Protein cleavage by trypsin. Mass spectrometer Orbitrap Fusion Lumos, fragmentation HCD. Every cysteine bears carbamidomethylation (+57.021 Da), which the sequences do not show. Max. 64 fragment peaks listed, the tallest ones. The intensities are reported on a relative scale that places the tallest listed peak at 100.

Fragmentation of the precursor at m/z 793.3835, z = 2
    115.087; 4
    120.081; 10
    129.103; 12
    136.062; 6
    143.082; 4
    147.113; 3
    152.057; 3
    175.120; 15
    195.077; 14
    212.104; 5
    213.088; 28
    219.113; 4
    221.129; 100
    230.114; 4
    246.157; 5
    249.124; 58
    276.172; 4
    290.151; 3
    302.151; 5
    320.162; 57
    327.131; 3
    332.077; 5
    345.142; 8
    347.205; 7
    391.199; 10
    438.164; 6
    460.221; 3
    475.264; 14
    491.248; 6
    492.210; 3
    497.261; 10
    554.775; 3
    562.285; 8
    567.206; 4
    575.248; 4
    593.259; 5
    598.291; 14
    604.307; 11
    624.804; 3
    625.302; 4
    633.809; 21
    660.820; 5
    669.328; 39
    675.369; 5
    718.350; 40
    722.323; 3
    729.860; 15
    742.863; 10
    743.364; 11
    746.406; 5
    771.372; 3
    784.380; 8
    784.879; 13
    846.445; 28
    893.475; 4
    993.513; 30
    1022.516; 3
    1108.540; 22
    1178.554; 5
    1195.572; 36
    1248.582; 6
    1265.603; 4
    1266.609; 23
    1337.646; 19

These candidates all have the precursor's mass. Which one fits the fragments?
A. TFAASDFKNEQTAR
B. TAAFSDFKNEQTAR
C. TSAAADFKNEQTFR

The answer is TFAASDFKNEQTAR, option A.

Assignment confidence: 99%
Peak labels:
| m/z | ion |
|---|---|
| 175.120 | y1 |
| 246.157 | y2 |
| 347.205 | y3 |
| 475.264 | y4 |
| 604.307 | y5 |
| 718.350 | y6 |
| 846.445 | y7 |
| 993.513 | y8 |
| 497.261 | y8^2 |
| 1108.540 | y9 |
| 554.775 | y9^2 |
| 1195.572 | y10 |
| 598.291 | y10^2 |
| 1266.609 | y11 |
| 633.809 | y11^2 |
| 1337.646 | y12 |
| 669.328 | y12^2 |
| 742.863 | y13^2 |
| 249.124 | b2 |
| 320.162 | b3 |
| 391.199 | b4 |
| 593.259 | b6 |
| 1178.554 | y10-17 |
| 624.804 | y11-18^2 |
| 625.302 | y11-17^2 |
| 660.820 | y12-17^2 |
| 302.151 | b3-18 |
| 460.221 | b5-18 |
| 575.248 | b6-18 |
| 722.323 | b7-18 |
| 221.129 | a2 |
| 784.380 | p-18^2 |
| 784.879 | p-17^2 |
| 115.087 | int AA-28 |
| 143.082 | int AA |
| 212.104 | int QT-18 |
| 219.113 | int FA |
| 230.114 | int QT |
| 276.172 | int FK |
| 290.151 | int FAA |
| 345.142 | int AASD |
| 120.081 | Imm-F |
| 743.364 | y13^2 iso1 |